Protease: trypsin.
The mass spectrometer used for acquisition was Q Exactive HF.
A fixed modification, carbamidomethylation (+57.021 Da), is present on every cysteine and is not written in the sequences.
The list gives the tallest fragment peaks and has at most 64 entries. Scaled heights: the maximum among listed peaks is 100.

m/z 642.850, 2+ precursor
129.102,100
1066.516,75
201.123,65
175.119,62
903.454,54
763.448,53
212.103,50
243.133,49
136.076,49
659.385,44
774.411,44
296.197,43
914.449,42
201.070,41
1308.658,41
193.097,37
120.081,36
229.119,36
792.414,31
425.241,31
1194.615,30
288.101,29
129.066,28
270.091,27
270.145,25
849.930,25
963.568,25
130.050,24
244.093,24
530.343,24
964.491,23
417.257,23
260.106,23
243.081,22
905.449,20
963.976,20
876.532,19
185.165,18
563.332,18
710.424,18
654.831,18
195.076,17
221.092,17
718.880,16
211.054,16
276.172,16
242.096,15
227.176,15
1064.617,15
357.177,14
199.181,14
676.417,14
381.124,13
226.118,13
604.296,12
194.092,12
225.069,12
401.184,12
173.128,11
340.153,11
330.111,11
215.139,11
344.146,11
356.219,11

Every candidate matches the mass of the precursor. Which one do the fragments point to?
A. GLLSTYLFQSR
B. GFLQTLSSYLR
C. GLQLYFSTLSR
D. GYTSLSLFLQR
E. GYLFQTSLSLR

D fits best.

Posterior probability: 0.99
Fragment ions: 175.119 is y1; 563.332 is y4; 676.417 is y5; 763.448 is y6; 876.532 is y7; 963.568 is y8; 1064.617 is y9; 221.092 is b2; 659.385 is y5-NH3; 193.097 is a2; 120.081 is F immonium; 136.076 is Y immonium